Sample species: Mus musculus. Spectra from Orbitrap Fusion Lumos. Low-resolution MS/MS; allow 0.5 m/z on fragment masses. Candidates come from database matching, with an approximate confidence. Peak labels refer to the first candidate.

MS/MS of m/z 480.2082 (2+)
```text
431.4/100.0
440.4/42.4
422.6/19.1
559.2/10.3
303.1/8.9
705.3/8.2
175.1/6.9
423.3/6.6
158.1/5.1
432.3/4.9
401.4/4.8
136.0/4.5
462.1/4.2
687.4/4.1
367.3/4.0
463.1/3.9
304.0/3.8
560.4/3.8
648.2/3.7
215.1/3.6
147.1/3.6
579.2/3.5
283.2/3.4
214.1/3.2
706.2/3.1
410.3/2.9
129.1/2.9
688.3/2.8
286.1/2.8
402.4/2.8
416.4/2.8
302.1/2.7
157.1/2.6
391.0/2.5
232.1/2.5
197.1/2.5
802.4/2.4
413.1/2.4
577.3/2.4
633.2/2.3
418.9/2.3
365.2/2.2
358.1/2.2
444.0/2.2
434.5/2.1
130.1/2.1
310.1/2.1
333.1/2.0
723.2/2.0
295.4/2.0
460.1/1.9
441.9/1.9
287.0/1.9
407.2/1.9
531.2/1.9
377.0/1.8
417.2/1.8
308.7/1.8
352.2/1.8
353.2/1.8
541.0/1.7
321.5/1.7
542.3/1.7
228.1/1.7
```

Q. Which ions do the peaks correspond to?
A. a1 = 129.1, y1-H2O = 157.1, y1-NH3 = 158.1, y1 = 175.1, b2-NH3 = 197.1, y2-NH3 = 215.1, y2 = 232.1, b3-H3PO4 = 283.2, y3-NH3 = 286.1, y3 = 303.1, precursor-H3PO4++ = 431.4, b5-H3PO4 = 559.2, b5-H3PO4 13C = 560.4, y5 = 579.2, y6-H3PO4 = 648.2, b7-H3PO4 = 687.4, y7-H3PO4 = 705.3, y7-H3PO4 13C = 706.2

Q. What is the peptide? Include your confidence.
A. RGS[Phospho]FEAGR (99%)

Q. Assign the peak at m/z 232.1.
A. m/z 232.1: y2, the last 2 residues (GR), charge 1+.

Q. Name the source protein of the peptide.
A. Sarcoplasmic/endoplasmic reticulum calcium ATPase regulator ARLN (Arln, Q99M08), residues 17 to 24.